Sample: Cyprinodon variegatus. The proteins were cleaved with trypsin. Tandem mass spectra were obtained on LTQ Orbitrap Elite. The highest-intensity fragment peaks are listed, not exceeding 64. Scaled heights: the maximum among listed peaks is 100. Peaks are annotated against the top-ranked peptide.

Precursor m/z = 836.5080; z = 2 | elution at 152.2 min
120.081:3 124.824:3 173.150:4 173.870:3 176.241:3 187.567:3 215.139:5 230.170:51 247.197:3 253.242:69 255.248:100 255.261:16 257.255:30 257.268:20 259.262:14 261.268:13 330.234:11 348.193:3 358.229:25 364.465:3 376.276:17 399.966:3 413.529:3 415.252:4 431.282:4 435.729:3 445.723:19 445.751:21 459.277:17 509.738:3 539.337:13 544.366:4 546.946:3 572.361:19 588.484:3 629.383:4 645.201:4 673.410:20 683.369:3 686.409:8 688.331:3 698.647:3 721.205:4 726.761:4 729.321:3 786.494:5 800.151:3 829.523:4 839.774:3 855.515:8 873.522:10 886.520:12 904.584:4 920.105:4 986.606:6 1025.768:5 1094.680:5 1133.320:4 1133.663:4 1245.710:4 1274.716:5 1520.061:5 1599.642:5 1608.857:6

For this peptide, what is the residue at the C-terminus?
That is lysine (K).

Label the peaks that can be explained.
* 120.081 = immonium F
* 230.170 = cleaved tag
* 330.234 = a1
* 348.193 = SLF internal
* 358.229 = b1
* 376.276 = y1
* 415.252 = LTLS internal
* 431.282 = a2
* 459.277 = b2
* 539.337 = y2
* 544.366 = a3
* 572.361 = b3
* 673.410 = b4
* 686.409 = y3
* 786.494 = b5
* 855.515 = b6-H2O
* 873.522 = b6
* 886.520 = y5
* 986.606 = b7
* 1133.663 = b8

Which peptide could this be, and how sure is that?
#1 [TMT6plex]-QTLTLSLFYK[TMT6plex]	0.99

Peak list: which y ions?
y1, y2, y3 and y5.

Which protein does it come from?
Xanthine dehydrogenase/oxidase (A0A3Q2CXN6), residues 527 to 536.